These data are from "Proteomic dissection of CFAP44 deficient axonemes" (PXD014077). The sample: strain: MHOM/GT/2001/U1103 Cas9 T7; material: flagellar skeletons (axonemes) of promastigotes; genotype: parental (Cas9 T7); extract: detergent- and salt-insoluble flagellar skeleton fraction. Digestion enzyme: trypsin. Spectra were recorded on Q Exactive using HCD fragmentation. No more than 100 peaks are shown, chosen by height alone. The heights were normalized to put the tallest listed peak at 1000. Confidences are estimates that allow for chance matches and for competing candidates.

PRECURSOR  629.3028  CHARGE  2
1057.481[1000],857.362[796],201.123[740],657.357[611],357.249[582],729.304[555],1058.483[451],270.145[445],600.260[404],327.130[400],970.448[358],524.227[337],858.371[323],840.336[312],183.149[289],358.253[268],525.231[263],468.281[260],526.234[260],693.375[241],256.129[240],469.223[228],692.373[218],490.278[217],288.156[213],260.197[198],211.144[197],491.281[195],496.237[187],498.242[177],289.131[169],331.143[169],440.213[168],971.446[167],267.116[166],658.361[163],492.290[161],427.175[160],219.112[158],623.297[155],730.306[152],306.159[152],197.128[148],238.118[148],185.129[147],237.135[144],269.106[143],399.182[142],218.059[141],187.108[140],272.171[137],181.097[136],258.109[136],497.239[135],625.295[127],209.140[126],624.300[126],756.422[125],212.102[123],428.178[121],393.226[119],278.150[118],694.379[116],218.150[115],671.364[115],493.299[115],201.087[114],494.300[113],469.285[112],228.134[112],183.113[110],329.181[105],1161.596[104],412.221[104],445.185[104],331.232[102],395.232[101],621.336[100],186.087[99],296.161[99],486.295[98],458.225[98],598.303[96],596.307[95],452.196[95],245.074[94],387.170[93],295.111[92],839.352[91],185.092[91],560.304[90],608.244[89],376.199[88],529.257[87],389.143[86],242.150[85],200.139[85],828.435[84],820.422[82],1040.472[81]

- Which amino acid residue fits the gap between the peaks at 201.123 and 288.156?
  For a gap of 87.033, the match is serine (S), with residue mass 87.032.

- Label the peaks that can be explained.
  y2 306.159
y3 469.223
y4 600.260
y5 729.304
y6 857.362
y7 970.448
y8 1057.481
b2 201.123
b3 288.156
y2-17 289.131
y3-17 452.196
y6-18 839.352
y6-17 840.336
b2-18 183.113
b3-18 270.145
internal SLQ 329.181
internal SLQE 458.225
y5 M+1 730.306
y6 M+1 858.371
y7 M+1 971.446
y8 M+1 1058.483

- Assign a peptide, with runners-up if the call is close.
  {"SLSLQEMYMR": "almost certain"}

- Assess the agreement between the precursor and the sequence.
  The error is +1.4 ppm, given a calculated m/z of 629.3019.

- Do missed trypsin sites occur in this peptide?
  None present.

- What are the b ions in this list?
  b2 and b3.

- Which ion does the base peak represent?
  Ion: y8. m/z: 1057.481. Corresponds to the last 8 residues (SLQEMYMR), charge 1+.